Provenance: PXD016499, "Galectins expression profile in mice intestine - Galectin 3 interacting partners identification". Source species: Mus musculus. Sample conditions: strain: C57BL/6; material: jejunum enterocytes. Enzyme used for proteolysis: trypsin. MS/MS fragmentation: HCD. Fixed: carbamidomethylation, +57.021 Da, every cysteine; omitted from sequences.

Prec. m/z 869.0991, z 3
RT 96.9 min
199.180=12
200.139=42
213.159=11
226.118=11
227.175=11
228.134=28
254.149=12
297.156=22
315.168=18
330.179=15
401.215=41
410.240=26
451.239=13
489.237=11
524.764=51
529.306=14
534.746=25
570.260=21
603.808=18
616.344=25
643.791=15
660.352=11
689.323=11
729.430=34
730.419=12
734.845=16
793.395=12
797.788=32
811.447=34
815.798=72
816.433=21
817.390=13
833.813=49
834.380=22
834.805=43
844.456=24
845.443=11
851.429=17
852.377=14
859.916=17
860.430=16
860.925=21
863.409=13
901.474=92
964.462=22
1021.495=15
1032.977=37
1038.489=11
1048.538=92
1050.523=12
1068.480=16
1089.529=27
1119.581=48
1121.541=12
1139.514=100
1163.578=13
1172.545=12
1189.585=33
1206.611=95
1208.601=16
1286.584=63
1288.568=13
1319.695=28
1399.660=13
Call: none found